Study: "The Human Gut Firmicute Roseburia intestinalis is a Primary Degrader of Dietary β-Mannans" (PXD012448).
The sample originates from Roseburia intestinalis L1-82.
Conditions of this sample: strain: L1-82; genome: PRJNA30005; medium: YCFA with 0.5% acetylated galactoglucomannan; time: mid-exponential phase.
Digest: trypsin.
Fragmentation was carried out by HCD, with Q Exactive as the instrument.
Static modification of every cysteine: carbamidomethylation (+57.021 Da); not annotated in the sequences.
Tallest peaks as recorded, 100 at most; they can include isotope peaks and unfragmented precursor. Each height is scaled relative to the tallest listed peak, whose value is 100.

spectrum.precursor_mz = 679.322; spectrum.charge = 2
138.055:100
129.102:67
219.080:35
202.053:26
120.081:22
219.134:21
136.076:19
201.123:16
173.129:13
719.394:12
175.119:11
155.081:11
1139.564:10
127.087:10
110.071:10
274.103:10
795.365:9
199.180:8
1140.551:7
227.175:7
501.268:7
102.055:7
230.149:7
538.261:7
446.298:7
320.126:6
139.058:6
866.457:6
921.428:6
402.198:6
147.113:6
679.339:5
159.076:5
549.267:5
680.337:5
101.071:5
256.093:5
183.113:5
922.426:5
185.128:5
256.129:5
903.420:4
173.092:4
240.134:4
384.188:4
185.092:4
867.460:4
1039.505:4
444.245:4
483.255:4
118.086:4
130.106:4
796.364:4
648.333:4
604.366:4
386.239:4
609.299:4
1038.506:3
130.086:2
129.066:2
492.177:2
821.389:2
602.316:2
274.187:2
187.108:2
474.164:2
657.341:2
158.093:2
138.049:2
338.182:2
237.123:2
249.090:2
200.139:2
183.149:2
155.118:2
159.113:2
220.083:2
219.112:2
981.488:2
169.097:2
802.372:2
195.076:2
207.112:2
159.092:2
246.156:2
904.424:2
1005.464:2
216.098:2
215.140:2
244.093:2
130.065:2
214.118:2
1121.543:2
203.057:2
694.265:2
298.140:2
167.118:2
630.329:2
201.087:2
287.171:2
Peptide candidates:
1. AM(ox)TGDFN(deam)GTKVTV (almost certain)
PTMs: oxidation on M2 and deamidation on N7; Calculated monoisotopic mass: 1356.6231 Da; Share of listed intensity explained: 30%; Backbone bonds with an ion: 9 of 12; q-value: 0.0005; Protein match: Uridylate kinase (pyrH, C7GFX5); Protein positions: 219-231; Organism: Roseburia intestinalis; Residues the ladder does not order: A1-M2, G8-T9, K10-V11
Peak labels: 118.086 (y1), 120.081 (Imm-F), 155.081 (b2-CH4SO), 201.123 (y2-H2O), 219.080 (b2), 219.134 (y2), 220.083 (b2 M+1), 256.093 (internal TGD-H2O), 256.129 (b3-CH4SO), 274.103 (internal TGD), 287.171 (internal GTK), 320.126 (b3), 386.239 (internal GTKV), 402.198 (internal N(deam)GTK), 446.298 (y4), 474.164 (b5-H2O), 492.177 (b5), 604.366 (y6), 719.394 (y7), 866.457 (y8), 867.460 (y8 M+1), 981.488 (y9), 1038.506 (y10), 1039.505 (y10 M+1), 1121.543 (y11-H2O), 1139.564 (y11)